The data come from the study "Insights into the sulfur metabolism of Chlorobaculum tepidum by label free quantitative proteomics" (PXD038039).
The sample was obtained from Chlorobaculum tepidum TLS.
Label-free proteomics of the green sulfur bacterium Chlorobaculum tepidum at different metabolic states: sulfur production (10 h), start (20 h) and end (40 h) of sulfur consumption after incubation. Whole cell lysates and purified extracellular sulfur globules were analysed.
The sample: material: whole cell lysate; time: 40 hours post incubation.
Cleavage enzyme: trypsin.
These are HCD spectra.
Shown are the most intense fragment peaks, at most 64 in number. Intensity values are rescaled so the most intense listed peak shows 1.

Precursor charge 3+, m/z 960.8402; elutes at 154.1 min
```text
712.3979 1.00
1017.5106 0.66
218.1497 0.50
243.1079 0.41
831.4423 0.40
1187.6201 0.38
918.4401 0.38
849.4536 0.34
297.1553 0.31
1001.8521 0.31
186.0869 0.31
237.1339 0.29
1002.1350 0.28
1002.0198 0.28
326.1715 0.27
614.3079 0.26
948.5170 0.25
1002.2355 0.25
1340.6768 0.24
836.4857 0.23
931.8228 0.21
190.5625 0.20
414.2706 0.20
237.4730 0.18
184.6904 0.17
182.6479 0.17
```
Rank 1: ANGVNPVEHVVALDGLSM(ox)IVHPSNPVAK (90%)
Calculated monoisotopic mass: 2879.4964 Da | Error: +0.8 ppm | Matched intensity: 63% | Bond coverage: 10 of 27 | Protein match: Phosphate-binding protein (CT0895, Q8KDZ9) | Organism: Chlorobaculum tepidum | Stretches of unproven order: A1-N2, V4-H9, V11-A12, L13-I19, P22-N24, P25-V26, A27-K28
Fragment matches:
ion	m/z
y7	712.3979
b10	1017.5106
y2	218.1497
b3	243.1079
y8-H2O	831.4423
b12	1187.6201
b9	918.4401
y8	849.4536
b2	186.0869
internal HV	237.1339
internal PVE	326.1715
y9	948.5170
y4	414.2706